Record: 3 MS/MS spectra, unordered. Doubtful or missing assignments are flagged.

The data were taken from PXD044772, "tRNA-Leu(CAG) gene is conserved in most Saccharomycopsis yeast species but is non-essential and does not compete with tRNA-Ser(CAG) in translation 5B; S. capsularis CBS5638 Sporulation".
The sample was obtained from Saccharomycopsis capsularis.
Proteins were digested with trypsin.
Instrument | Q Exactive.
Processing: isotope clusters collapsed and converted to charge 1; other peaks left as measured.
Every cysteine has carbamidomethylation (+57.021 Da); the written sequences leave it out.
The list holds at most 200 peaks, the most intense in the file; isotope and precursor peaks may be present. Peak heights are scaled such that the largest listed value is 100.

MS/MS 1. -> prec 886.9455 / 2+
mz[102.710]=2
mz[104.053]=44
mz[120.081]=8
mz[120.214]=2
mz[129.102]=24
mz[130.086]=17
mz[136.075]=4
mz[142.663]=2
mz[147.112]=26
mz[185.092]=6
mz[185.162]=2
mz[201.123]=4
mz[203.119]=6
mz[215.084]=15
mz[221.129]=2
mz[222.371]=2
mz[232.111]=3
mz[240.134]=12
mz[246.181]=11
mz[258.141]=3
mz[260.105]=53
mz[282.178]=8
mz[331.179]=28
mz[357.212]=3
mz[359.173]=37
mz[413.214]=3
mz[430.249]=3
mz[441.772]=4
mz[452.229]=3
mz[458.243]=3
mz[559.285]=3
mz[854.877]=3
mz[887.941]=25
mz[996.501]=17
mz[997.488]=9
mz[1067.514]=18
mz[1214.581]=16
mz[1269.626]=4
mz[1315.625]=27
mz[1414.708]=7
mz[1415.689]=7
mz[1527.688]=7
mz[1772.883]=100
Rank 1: AGMVVTFAPSNVTTEVK and a sodium ion in place of a proton (+21.982 Da), position not fixed by the fragments (fairly confident)
Observed mass: 1771.876 Da
What each peak is: [(104.053, "imm. M"), (120.081, "imm. F"), (129.102, "y1-H2O"), (130.086, "y1-NH3"), (147.112, "y1"), (185.092, "PS internal"), (201.123, "VT internal"), (232.111, "a3"), (246.181, "y2"), (260.105, "b3"), (331.179, "a4"), (359.173, "b4"), (430.249, "a5"), (458.243, "b5"), (559.285, "b6"), (996.501, "y9"), (1067.514, "y10"), (1214.581, "y11"), (1315.625, "y12"), (1414.708, "y13"), (1527.688, "b15"), (1772.883, "precursor")]

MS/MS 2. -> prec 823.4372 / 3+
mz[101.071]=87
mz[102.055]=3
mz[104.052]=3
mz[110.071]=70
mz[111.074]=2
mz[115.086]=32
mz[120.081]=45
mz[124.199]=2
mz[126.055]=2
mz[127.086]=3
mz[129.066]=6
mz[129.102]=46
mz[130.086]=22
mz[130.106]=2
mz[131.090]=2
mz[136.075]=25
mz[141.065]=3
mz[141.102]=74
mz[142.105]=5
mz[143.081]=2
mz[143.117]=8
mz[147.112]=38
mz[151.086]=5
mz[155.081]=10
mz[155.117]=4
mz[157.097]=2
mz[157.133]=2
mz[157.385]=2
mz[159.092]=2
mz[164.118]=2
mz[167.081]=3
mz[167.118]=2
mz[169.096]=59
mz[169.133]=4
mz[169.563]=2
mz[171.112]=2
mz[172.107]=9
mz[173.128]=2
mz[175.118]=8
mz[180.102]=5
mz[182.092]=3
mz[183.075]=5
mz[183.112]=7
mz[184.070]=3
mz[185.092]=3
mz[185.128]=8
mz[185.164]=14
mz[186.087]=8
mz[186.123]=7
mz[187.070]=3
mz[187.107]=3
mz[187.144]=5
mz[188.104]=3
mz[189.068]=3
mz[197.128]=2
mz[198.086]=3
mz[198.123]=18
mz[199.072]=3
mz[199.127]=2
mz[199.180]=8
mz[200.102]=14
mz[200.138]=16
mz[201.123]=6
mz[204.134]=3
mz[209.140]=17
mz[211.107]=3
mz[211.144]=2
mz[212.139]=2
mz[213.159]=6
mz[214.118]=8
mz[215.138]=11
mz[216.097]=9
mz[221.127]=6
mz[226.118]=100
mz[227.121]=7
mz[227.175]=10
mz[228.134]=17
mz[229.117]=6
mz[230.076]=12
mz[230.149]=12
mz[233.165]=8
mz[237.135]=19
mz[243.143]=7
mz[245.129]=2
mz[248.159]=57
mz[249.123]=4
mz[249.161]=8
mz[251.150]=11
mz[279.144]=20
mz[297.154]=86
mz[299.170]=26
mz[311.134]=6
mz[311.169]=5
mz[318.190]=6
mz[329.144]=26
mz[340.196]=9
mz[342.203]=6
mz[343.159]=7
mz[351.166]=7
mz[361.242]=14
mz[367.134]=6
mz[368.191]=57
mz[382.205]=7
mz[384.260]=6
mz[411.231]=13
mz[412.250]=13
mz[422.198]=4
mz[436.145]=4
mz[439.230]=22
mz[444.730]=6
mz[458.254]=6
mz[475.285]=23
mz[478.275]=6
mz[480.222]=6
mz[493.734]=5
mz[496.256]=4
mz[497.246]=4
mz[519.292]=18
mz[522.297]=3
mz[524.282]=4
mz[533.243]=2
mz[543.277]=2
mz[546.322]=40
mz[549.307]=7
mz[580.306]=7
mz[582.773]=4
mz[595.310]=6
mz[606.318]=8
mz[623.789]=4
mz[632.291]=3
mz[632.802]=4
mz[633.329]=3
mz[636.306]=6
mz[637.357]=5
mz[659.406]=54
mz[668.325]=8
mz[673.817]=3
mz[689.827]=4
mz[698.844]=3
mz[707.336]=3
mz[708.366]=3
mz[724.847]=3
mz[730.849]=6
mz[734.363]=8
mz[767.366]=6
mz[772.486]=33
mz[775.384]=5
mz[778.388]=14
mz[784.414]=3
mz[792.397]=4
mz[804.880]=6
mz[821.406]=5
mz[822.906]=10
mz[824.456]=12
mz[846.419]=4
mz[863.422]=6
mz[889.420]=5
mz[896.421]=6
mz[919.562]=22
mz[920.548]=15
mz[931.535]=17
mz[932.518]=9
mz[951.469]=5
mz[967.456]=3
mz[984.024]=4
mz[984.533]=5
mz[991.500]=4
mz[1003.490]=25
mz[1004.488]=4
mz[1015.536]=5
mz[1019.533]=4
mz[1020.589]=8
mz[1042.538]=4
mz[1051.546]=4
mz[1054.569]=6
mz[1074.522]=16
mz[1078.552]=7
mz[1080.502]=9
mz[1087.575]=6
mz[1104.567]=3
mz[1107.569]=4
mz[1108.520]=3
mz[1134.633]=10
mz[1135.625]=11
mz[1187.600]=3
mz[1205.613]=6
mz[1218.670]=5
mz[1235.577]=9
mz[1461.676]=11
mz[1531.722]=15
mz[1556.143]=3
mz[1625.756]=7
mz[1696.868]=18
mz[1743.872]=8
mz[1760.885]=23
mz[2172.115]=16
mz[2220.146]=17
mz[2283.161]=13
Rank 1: no confident match
Observed mass: 2467.290 Da

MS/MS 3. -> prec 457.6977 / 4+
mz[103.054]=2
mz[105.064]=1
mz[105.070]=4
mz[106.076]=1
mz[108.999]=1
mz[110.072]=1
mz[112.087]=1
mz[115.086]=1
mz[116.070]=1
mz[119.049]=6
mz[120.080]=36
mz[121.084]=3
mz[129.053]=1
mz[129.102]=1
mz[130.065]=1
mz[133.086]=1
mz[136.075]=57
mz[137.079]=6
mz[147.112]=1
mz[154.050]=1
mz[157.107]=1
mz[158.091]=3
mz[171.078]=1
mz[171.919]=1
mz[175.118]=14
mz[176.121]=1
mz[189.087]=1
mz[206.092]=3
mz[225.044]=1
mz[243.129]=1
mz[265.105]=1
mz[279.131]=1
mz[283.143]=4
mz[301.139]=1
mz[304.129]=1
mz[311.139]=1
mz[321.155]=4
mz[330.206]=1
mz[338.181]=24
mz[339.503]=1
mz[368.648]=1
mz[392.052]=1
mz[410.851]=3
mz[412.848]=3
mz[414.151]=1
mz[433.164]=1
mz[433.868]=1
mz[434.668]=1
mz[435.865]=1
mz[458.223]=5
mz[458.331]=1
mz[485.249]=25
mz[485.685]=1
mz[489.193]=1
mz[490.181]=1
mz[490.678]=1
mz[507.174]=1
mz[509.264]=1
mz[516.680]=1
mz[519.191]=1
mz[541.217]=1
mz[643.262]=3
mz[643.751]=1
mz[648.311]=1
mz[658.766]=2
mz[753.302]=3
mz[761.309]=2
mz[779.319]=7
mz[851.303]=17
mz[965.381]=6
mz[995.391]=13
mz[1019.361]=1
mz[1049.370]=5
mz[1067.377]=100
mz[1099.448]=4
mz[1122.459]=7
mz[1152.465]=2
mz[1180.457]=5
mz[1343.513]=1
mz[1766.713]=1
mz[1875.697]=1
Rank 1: SEPWSVMPDLYFYR plus a calcium ion in place of two protons (+37.947 Da), site not determined (tentative)
Observed mass: 1826.762 Da
What each peak is: [(112.087, "imm. R-NH3"), (120.080, "imm. F"), (121.084, "imm. F M+1"), (136.075, "imm. Y"), (137.079, "imm. Y M+1"), (157.107, "y1-H2O"), (158.091, "y1-NH3"), (175.118, "y1"), (176.121, "y1 M+1"), (243.129, "y3++"), (283.143, "YF-CO internal"), (311.139, "YF internal"), (321.155, "y2-NH3"), (338.181, "y2"), (485.249, "y3"), (648.311, "y4"), (1049.370, "b9-H2O"), (1067.377, "b9"), (1152.465, "a10"), (1180.457, "b10"), (1343.513, "b11")]